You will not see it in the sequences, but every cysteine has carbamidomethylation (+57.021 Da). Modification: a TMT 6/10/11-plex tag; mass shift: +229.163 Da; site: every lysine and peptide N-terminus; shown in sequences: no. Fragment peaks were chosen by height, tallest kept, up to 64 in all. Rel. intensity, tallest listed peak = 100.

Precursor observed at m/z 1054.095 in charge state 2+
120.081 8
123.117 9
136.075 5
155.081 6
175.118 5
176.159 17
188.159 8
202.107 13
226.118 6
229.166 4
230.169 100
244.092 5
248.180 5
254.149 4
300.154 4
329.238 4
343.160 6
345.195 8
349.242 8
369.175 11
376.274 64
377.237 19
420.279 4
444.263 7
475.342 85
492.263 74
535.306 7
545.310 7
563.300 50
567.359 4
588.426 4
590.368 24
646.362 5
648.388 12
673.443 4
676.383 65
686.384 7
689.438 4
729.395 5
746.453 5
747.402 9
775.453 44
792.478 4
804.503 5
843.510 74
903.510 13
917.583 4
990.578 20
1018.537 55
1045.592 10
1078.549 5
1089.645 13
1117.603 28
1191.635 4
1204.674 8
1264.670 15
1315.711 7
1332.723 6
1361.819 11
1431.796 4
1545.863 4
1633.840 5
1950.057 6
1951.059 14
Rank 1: FDALVQDVFPGVDVK
Match confidence: 99%
Modifications: only the fixed ones
Calculated mass: 2106.1767 Da
Matched intensity: 80%
Measured neutral mass: 2106.175 Da
Order taken from the database: none
Peaks accounted for: immonium F at 120.081; int(PG) at 155.081; tag ion at 230.169; int(QD) at 244.092; int(PGV) at 254.149; int(DAL) at 300.154; int(VQD) at 343.160; a1 at 349.242; int(PGVD) at 369.175; y1 at 376.274; b1 at 377.237; y2 at 475.342; b2 at 492.263; a3 at 535.306; b3 at 563.300; y3 at 590.368; a4 at 648.388; b4 at 676.383; y4 at 689.438; y5 at 746.453; b5 at 775.453; y6 at 843.510; b6 at 903.510; y7 at 990.578; b7 at 1018.537; y8 at 1089.645; b8 at 1117.603; y9 at 1204.674; b9 at 1264.670; y10-NH3 at 1315.711; y10 at 1332.723; y11 at 1431.796

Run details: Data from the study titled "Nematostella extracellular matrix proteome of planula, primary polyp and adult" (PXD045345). Sample source (organism): Nematostella vectensis. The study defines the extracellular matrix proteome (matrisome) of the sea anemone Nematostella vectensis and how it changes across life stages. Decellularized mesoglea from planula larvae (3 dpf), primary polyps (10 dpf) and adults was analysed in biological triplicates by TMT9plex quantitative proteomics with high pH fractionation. The protease here was trypsin. Data were collected on Q Exactive.